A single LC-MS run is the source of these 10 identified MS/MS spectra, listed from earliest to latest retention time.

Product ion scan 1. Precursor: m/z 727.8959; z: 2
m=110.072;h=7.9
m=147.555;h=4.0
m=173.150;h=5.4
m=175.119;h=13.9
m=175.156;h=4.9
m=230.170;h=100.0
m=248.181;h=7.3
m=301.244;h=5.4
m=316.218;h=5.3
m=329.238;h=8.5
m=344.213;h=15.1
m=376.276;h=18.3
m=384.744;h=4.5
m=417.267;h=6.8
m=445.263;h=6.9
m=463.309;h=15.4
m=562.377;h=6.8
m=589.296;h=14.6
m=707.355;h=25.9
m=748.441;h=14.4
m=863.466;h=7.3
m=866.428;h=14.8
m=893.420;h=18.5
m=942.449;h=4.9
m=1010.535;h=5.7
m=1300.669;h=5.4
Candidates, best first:
1) [TMT6plex]-NTFDGEVSK[TMT6plex] 99%
Ion assignments: 230.170 -> intact tag, 316.218 -> a(1), 344.213 -> b(1), 376.276 -> y(1), 417.267 -> a(2), 445.263 -> b(2), 463.309 -> y(2), 562.377 -> y(3), 707.355 -> b(4), 748.441 -> y(5), 863.466 -> y(6), 893.420 -> b(6), 1010.535 -> y(7)

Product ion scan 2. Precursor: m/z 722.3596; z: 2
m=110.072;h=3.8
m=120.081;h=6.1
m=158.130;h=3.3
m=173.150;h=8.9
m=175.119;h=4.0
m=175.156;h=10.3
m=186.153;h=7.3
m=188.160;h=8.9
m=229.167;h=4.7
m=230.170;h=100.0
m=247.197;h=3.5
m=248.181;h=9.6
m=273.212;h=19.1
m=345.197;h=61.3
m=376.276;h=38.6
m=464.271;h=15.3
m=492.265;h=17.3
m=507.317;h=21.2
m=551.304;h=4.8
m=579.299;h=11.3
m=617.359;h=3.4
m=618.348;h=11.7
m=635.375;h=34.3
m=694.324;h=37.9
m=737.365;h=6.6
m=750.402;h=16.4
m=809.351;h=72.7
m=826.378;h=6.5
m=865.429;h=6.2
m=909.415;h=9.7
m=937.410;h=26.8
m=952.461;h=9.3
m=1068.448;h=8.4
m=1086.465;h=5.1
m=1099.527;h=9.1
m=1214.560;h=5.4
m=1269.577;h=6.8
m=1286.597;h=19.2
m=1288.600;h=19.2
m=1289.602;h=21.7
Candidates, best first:
1) [TMT6plex]-DFSDDQMK[TMT6plex] 99%
Ion assignments: 120.081 -> Imm-F, 230.170 -> intact tag, 345.197 -> b(1), 376.276 -> y(1), 464.271 -> a(2), 492.265 -> b(2), 507.317 -> y(2), 551.304 -> a(3), 579.299 -> b(3), 618.348 -> y(3)-NH3, 635.375 -> y(3), 694.324 -> b(4), 750.402 -> y(4), 809.351 -> b(5), 865.429 -> y(5), 909.415 -> a(6), 937.410 -> b(6), 952.461 -> y(6), 1068.448 -> b(7), 1099.527 -> y(7)

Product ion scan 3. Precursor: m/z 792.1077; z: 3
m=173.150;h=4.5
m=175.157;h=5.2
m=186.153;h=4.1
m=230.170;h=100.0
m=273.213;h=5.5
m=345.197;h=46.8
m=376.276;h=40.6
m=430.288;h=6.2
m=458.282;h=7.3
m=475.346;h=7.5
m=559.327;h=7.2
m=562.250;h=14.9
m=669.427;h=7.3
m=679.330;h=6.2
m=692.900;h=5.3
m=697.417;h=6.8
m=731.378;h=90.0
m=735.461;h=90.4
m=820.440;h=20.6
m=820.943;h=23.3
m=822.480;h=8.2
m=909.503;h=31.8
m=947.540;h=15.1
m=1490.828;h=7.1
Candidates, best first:
1) [TMT6plex]-DLTGDPAGNK[TMT6plex]PDPYVK[TMT6plex] 99%
Ion assignments: 230.170 -> intact tag, 345.197 -> b(1), 376.276 -> y(1), 430.288 -> a(2), 458.282 -> b(2), 475.346 -> y(2), 559.327 -> b(3), 697.417 -> PAGNK[TMT6plex] internal, 731.378 -> b(5), 735.461 -> y(4), 820.440 -> b(12) 2+, 820.943 -> b(12) 2+ 13C, 822.480 -> y(11) 2+, 947.540 -> y(6)

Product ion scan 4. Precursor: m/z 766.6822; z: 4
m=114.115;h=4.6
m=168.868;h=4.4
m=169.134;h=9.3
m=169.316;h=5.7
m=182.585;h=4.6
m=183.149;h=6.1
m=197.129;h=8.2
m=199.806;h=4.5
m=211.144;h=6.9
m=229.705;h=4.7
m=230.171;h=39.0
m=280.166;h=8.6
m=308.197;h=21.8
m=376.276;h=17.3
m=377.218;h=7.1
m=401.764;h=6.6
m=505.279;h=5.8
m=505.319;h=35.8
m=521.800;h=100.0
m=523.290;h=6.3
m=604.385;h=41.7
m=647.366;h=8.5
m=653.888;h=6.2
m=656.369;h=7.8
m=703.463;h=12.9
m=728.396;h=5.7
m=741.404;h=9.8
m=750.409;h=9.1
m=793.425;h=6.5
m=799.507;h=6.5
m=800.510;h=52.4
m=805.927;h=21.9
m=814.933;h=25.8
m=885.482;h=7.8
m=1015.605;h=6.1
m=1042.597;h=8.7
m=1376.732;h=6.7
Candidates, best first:
1) [TMT6plex]-K[TMT6plex]NEPDPATSTEIPPLSQPVVEK[TMT6plex] 90%
Ion assignments: 169.134 -> PV-CO internal, 183.149 -> IP-CO internal, 197.129 -> PV internal, 211.144 -> IP internal, 230.171 -> intact tag, 308.197 -> IPP internal, 376.276 -> y(1), 505.319 -> y(2), 521.800 -> b(5) 2+, 523.290 -> PPLSQ internal, 604.385 -> y(3), 647.366 -> b(8)-H2O 2+, 656.369 -> b(8) 2+, 703.463 -> y(4), 741.404 -> b(10)-H2O 2+, 750.409 -> b(10) 2+, 800.510 -> y(5), 805.927 -> b(11)-H2O 2+, 814.933 -> b(11) 2+, 1015.605 -> y(7), 1042.597 -> b(5)

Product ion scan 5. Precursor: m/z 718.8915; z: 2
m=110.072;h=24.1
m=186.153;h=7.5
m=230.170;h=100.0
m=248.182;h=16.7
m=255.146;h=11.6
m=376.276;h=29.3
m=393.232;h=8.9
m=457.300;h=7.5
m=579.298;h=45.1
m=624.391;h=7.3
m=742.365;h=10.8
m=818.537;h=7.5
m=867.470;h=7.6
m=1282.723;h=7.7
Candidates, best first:
1) [TMT6plex]-YADYATFK[TMT6plex] 99%
Ion assignments: 230.170 -> intact tag, 376.276 -> y(1), 393.232 -> b(1), 579.298 -> b(3), 624.391 -> y(3), 742.365 -> b(4)

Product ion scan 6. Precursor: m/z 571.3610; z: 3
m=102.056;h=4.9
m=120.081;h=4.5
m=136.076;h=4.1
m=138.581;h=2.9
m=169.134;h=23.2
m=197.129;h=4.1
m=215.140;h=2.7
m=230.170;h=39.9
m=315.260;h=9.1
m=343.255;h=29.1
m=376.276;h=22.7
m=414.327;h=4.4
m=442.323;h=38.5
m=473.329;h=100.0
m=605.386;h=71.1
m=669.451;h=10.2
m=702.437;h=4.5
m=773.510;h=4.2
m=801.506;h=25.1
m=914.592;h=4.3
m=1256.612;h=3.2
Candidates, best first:
1) [TMT6plex]-LVYPVLEPVPK[TMT6plex] 99%
Ion assignments: 102.056 -> Imm-E, 136.076 -> Imm-Y, 169.134 -> PV-CO internal, 197.129 -> PV internal, 230.170 -> intact tag, 315.260 -> a(1), 343.255 -> b(1), 376.276 -> y(1), 414.327 -> a(2), 442.323 -> b(2), 473.329 -> y(2), 605.386 -> b(3), 669.451 -> y(4), 702.437 -> b(4), 773.510 -> a(5), 801.506 -> b(5), 914.592 -> b(6)

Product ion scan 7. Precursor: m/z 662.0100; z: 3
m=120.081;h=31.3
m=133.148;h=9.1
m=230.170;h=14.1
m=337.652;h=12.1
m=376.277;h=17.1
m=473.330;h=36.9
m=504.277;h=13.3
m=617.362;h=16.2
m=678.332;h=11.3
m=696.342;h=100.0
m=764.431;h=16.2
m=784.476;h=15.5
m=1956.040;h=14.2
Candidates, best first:
1) [TMT6plex]-TYSDPENALFLESIR 90%
Ion assignments: 120.081 -> Imm-F, 230.170 -> intact tag, 504.277 -> y(4), 617.362 -> y(5), 678.332 -> b(4)-H2O, 696.342 -> b(4), 764.431 -> y(6)

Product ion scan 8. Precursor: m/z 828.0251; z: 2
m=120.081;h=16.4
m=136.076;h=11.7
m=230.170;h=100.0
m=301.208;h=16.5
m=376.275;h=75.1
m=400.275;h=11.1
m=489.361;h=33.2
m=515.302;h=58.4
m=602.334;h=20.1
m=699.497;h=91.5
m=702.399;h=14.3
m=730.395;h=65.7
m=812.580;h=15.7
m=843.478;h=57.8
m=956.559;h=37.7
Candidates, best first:
1) [TMT6plex]-AVDSQLLPLIK[TMT6plex] 99%
Ion assignments: 230.170 -> intact tag, 301.208 -> b(1), 376.275 -> y(1), 400.275 -> b(2), 489.361 -> y(2), 515.302 -> b(3), 602.334 -> b(4), 699.497 -> y(4), 702.399 -> a(5), 730.395 -> b(5), 812.580 -> y(5), 843.478 -> b(6), 956.559 -> b(7)

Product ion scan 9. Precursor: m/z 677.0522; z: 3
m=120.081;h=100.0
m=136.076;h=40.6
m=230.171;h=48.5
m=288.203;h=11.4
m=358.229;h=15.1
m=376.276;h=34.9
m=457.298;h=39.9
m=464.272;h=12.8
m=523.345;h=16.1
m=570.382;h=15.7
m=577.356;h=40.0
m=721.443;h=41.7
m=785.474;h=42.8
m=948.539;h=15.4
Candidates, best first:
1) [TMT6plex]-QVISQYFNVPTFK[TMT6plex] 99%
Ion assignments: 120.081 -> Imm-F, 136.076 -> Imm-Y, 230.171 -> intact tag, 358.229 -> b(1), 376.276 -> y(1), 457.298 -> b(2), 523.345 -> y(2), 570.382 -> b(3), 721.443 -> y(4), 785.474 -> b(5), 948.539 -> b(6)

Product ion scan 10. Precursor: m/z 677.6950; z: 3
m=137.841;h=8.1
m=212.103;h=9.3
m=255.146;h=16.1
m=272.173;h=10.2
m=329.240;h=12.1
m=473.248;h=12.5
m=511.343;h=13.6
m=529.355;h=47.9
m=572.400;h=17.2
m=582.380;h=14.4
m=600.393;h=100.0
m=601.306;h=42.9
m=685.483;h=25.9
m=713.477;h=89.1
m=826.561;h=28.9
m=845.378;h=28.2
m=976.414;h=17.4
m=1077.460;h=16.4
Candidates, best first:
1) [TMT6plex]-VISALLQTMEDQSNPR 99%
Ion assignments: 212.103 -> NP internal, 255.146 -> y(2)-NH3, 272.173 -> y(2), 329.240 -> b(1), 473.248 -> y(4), 511.343 -> b(3)-H2O, 529.355 -> b(3), 572.400 -> a(4), 582.380 -> b(4)-H2O, 600.393 -> b(4), 601.306 -> y(5), 685.483 -> a(5), 713.477 -> b(5), 826.561 -> b(6), 845.378 -> y(7), 976.414 -> y(8), 1077.460 -> y(9)

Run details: Sample origin: Danio rerio. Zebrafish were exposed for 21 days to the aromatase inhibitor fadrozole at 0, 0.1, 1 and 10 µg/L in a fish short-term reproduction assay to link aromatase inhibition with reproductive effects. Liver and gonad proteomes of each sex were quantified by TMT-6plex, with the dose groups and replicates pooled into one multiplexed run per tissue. Conditions of this sample: material: testis; time: 21 days exposure. Cleaved with trypsin. Instrument for these spectra: Q Exactive.